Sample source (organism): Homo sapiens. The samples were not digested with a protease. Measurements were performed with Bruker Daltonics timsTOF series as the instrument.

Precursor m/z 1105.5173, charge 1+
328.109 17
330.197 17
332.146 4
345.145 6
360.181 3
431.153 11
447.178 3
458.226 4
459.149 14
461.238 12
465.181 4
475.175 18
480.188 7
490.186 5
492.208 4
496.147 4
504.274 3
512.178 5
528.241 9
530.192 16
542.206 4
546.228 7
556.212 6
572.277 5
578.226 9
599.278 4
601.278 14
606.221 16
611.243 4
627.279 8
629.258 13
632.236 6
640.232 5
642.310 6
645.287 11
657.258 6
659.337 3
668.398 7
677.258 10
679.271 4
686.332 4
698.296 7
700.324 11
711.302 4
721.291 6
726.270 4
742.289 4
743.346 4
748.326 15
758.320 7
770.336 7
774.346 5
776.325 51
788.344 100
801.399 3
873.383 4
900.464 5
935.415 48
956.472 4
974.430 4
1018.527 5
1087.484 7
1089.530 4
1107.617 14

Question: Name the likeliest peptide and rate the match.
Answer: {"AVFPDDMPTL": "99%"}

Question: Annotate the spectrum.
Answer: 330.197: y3 | 461.238: y4 | 788.344: y7 | 935.415: y8 | 645.287: b6 | 776.325: b7 | 873.383: b8 | 974.430: b9 | 770.336: y7-H2O | 627.279: b6-H2O | 758.320: b7-H2O | 748.326: a7 | 1087.484: prec-H2O | 328.109: int PDD | 459.149: int PDDM | 475.175: int FPDD | 556.212: int PDDMP | 657.258: int PDDMPT

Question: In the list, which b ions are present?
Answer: b6, b7, b8 and b9.

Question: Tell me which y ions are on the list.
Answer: y3, y4, y7 and y8.

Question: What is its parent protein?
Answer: Histone-lysine N-methyltransferase 2A (KMT2A, Q03164), residues 1084 to 1093.